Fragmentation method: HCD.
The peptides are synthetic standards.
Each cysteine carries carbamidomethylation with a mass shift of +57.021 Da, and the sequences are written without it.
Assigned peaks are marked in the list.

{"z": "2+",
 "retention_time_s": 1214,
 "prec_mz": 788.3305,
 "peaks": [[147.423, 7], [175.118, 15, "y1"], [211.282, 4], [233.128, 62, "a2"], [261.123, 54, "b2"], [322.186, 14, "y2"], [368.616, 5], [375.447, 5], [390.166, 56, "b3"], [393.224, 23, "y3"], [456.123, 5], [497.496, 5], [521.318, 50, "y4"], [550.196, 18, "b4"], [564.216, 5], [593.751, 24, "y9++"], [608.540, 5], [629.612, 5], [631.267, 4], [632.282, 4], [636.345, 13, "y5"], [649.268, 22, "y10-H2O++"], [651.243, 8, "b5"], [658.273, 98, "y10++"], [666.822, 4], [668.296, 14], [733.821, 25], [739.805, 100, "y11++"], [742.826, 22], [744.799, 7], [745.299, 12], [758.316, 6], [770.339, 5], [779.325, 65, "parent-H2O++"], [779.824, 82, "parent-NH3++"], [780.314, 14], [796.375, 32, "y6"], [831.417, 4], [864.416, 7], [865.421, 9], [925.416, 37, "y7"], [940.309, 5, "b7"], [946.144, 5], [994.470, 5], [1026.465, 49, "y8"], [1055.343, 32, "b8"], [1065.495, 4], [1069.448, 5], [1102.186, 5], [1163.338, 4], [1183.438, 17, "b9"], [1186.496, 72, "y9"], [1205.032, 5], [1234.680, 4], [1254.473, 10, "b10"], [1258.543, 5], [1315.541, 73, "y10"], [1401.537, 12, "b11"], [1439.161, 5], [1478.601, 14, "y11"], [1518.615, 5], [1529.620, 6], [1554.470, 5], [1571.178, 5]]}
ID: PYECTECDKAFR
Assignment confidence: very strong
Competing matches: n/a
Modifications: only the fixed ones | Mass error: -1.9 ppm | Share of listed intensity explained: 81% | Bonds covered: 11 of 11